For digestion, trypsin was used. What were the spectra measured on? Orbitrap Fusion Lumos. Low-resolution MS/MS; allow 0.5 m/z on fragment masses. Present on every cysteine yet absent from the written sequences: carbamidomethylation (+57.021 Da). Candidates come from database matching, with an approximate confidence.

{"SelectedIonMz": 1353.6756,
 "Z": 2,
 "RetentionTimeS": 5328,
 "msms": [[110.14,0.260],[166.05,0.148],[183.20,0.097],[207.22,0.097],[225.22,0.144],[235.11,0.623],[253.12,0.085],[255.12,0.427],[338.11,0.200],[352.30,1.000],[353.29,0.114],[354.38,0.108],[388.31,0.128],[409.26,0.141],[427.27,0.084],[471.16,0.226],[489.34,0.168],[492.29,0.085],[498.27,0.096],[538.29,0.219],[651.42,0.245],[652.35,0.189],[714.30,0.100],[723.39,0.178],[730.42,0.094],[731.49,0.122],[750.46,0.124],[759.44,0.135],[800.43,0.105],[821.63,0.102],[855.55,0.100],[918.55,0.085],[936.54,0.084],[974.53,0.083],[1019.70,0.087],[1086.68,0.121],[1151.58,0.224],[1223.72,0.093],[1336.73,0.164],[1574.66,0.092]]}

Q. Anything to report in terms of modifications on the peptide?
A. No, none to report.

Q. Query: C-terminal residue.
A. That is valine (V).

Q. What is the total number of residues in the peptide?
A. A total of 25 residues.

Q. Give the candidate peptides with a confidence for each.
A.
- FNDDGPILFIHTGGAPALFAYHPHV, high

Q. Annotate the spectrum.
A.
H immonium: 110.14
y2: 255.12
y3: 352.30
y3 13C: 353.29
y4-18: 471.16
y4: 489.34
b4: 492.29
y6: 723.39
a7: 731.49
b7: 759.44
b8-17: 855.55
y18(2+): 974.53
b9: 1019.70
y10: 1151.58
y13: 1336.73
y15: 1574.66

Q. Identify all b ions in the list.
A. b4, b7 and b9.